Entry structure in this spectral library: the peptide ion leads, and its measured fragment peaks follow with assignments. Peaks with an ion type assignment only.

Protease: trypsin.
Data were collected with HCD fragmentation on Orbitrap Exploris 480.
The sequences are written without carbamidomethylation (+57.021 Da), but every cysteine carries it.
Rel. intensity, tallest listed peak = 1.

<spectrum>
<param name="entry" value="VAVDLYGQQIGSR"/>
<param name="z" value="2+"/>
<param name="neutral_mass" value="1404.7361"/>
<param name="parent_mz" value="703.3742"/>
<mz>908.451 745.389 171.111 1136.561 136.075 143.117 1021.534 201.122 286.140 175.118 1235.629 399.222 319.171 328.184 385.203 229.118 688.368 560.313 432.255 215.101 242.150 187.106 270.179 891.425 186.087</mz>
<intensity>1.000 0.891 0.775 0.689 0.547 0.461 0.362 0.228 0.227 0.223 0.214 0.206 0.192 0.170 0.169 0.160 0.117 0.108 0.095 0.094 0.092 0.084 0.076 0.071 0.069</intensity>
<annotation>"y8" "y7" "b2" "y10" "Imm-Y" "a2" "y9" "DL-CO internal" "AVD internal" "y1" "y11" "AVDL internal" "y3" "VDL internal" "b4" "DL internal" "y6" "y5" "y4" "VD internal" "QI internal" "VD-CO internal" "b3" "y8-NH3" "GQ internal"</annotation>
</spectrum>
Est. probability: 99%

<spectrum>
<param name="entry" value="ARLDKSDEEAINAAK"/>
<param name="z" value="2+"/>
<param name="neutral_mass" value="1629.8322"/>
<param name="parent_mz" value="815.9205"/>
<mz>129.102 218.149 147.112 403.229 456.257 807.412 289.187 786.407 1228.617 1115.529 558.270 1200.620 1044.491 671.830 1342.652 707.354 130.086 806.913 1175.586 1413.697 1484.728 614.809 228.142 386.204 299.172 549.258 1456.740 587.350 200.139 698.842 1087.533 516.310 257.124 186.087 742.866 245.075 915.447</mz>
<intensity>1.000 0.952 0.944 0.882 0.846 0.768 0.687 0.666 0.636 0.599 0.582 0.504 0.503 0.459 0.449 0.442 0.415 0.344 0.317 0.289 0.283 0.276 0.259 0.243 0.243 0.241 0.236 0.233 0.229 0.222 0.218 0.200 0.196 0.190 0.189 0.188 0.183</intensity>
<annotation>"y1-H2O" "y2" "y1" "y4" "b4" "prec-NH3++" "y3" "b7" "b11" "b10" "b10++" "a11" "b9" "b12++" "b12" "b13++" "y1-NH3" "prec-H2O++" "y11" "b13" "b14" "b11++" "b2" "y4-NH3" "AIN internal" "b10-H2O++" "a14" "y6" "y2-H2O" "b13-NH3++" "a10" "y5" "NAA internal" "NA internal" "b14++" "DE internal" "b8"</annotation>
</spectrum>
Est. probability: 99%